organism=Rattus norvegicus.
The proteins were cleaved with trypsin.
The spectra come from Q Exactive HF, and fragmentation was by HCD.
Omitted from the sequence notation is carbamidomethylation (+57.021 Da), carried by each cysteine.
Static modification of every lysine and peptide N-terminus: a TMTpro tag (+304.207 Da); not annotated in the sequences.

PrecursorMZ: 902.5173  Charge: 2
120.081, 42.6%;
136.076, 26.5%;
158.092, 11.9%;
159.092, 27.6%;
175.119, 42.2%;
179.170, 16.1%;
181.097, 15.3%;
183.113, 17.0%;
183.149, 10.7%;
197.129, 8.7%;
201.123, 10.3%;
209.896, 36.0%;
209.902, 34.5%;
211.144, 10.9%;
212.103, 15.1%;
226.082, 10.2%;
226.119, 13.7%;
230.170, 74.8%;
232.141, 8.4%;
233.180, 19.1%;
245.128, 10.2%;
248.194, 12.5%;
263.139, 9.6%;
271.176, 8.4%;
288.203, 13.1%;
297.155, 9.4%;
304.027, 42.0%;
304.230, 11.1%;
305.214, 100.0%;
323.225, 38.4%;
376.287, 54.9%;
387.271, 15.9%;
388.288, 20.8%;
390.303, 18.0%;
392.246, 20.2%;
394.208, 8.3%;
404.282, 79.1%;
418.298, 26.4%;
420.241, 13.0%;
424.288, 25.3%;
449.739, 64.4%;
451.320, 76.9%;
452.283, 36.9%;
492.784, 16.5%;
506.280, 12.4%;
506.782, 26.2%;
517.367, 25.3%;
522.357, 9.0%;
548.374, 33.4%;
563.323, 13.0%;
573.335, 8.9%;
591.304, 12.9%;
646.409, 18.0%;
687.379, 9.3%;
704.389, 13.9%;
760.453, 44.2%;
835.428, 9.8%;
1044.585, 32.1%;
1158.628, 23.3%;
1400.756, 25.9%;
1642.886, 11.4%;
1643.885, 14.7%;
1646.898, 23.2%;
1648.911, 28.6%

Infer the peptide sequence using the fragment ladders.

Precursor m/z 902.5173 at 2+ works out to 1803.020 Da neutral mass.

The y series is read from the C-terminus and starts from water plus a proton (19.018):
y1 175.119: +156.101 = R
y2 288.203: +113.084 = L/I
y3 387.271: +99.068 = V
y ion 573.335: +186.064 = a gap that could be W, or A + D, or E + G
y ion 687.379: +114.044 = N
y ion 1044.585: +357.206 = a gap of unknown composition
y ion 1158.628: +114.043 = N
y ion 1400.756: +242.128 = a gap that could be E + L/I
Difference between MH+ and the last y ion: 403.27 = V with the terminal +304.21

For the b series, read from the N-terminus and start from a proton (1.007):
b1 404.282: +403.275 = V with the terminal +304.21
b2 517.367: +113.085 = L/I
b3 646.409: +129.042 = E
b4 760.453: +114.044 = N

Putting the steps together: VLEN(357.206 Da)N(186.064 Da)VLR. This is not a full sequence. L = Leu or Ile.

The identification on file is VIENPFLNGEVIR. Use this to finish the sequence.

Gap 357.206 -> PFL (357.205)
Gap 186.064 -> GE (186.064)
Its calculated mass is 1803.022 Da, and the precursor gives 1803.020.

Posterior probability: 0.99
What each peak is: 120.08 is immonium F, 158.09 is y1-NH3, 175.12 is y1, 271.18 is y2-NH3, 288.20 is y2, 305.21 is cleaved tag, 376.29 is a1, 387.27 is y3, 404.28 is b1, 517.37 is b2, 573.34 is y5, 646.41 is b3, 687.38 is y6, 760.45 is b4, 1044.59 is y9, 1158.63 is y10, 1400.76 is y12